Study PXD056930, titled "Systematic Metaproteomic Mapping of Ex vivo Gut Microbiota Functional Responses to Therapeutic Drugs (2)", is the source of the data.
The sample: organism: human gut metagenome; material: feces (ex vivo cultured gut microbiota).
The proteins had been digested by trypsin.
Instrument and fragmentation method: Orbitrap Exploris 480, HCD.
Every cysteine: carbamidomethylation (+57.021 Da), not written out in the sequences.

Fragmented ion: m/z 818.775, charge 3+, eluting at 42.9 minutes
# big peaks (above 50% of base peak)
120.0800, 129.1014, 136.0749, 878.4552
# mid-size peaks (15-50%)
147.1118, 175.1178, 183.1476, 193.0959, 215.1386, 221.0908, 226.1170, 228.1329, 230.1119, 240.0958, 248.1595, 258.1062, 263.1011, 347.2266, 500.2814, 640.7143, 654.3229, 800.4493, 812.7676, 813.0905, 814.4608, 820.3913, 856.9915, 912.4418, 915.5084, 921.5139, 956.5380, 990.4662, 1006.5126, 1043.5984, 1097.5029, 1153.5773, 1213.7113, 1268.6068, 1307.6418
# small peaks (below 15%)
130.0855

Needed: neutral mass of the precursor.
2453.303 Da, calculated as (m/z − 1.00728) × 3.

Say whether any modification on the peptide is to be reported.
No, there is none to report.

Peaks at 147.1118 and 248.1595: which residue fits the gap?
The distance between the peaks is 101.0477, which fits the residue mass of threonine (T), 101.0477.

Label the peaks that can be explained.
147.1118: y1 +K; 248.1595: y2 +T; 347.2266: y3 +V; 814.4608: y8; 915.5084: y9 +T; 1043.5984: y10 +K; 1213.7113: y12 +GL; 800.4493: y16++; 856.9915: y17++ +L; 921.5139: y18++ +E; 258.1062: b2 +QE; 129.1014: y1-H2O; 130.0855: y1-NH3; 240.0958: b2-H2O; 230.1119: a2; 812.7676: precursor-H2O+++; 813.0905: precursor-NH3+++

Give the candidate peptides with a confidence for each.
QEINQELADSLGLKTPEGALVTK (99%)

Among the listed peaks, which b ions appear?
b2.

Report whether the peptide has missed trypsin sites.
After K14; 1 in total.

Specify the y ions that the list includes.
y1, y2, y3, y8, y9, y10, y12, y16, y17 and y18.